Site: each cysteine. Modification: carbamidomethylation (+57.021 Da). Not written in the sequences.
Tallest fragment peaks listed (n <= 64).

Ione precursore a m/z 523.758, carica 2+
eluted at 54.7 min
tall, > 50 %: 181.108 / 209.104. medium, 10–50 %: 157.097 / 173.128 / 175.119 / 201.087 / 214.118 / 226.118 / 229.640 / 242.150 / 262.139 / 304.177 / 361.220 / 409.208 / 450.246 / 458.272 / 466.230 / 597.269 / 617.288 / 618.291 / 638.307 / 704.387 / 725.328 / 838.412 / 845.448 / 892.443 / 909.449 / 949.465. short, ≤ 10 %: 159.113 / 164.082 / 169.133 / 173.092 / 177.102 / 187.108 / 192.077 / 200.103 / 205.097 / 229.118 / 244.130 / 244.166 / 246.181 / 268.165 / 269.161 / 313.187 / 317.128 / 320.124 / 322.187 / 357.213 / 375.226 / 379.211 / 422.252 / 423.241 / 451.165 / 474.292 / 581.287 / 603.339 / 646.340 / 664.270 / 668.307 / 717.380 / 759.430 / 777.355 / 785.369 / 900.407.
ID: HALGAMGFDK - almost certain
Mods: none; Formula: C46H71N13O13S; Calculated mass: 1045.5015 Da; Share of listed intensity explained: 56%; Bonds covered: 9 of 9; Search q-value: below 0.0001; Protein: Phosphoribosylformylglycinamidine synthase subunit PurS (purS, Q5LS80); Location: 23-32; Observed mass: 1045.501 Da; Order not fixed by the main ion series: none
Ions assigned:
m/z 262.139: y2
m/z 409.208: y3
m/z 466.230: y4
m/z 597.269: y5
m/z 668.307: y6
m/z 725.328: y7
m/z 838.412: y8
m/z 909.449: y9
m/z 209.104: b2
m/z 322.187: b3
m/z 379.211: b4
m/z 450.246: b5
m/z 581.287: b6
m/z 638.307: b7
m/z 785.369: b8
m/z 900.407: b9
m/z 244.130: y2-H2O
m/z 304.177: b3-H2O
m/z 181.108: a2
m/z 422.252: a5
m/z 177.102: internal GF-CO
m/z 205.097: internal GF
m/z 242.150: internal ALG
m/z 313.187: internal ALGA
m/z 317.128: internal GAMG
m/z 320.124: internal GFD
m/z 451.165: internal MGFD

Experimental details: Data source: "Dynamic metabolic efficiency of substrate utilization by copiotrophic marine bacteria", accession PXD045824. Organisms in this study: Alteromonas macleodii and Ruegeria pomeroyi DSS-3. Sample conditions: strain: DSS-3; material: cells; medium: glucose + acetate. The proteins had been digested by trypsin. Run on Orbitrap Fusion.